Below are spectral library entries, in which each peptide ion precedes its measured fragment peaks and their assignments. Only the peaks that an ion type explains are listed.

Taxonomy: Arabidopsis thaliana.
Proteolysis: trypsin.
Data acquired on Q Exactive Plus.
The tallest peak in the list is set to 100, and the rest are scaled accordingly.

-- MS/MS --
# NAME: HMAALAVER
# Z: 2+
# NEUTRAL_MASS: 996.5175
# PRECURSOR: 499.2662
# m/z,Relative,Ion
110.071,100,Imm-H
72.081,82,Imm-V
86.097,79,Imm-L/I
729.426,65,y7
175.119,45,y1
269.105,41,b2
860.460,37,y8
84.045,27,Imm-E-H2O
658.383,17,y6
102.056,15,Imm-E
241.111,12,a2
112.087,9,Imm-R-NH3
Chance of being right: 0.99

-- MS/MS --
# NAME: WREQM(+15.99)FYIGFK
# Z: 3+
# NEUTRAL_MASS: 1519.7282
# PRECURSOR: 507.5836
# m/z,Relative,Ion
120.081,100,Imm-F
136.076,46,Imm-Y
129.102,42,y1-H2O
147.113,36,y1
351.203,33,y3
159.091,31,Imm-W
130.086,26,y1-NH3
600.289,23,b4
464.286,22,y4
627.343,19,y5
774.412,18,y6
747.321,11,b5
294.181,9,y2
326.165,6,b2-NH3
472.228,6,b3
Chance of being right: 0.99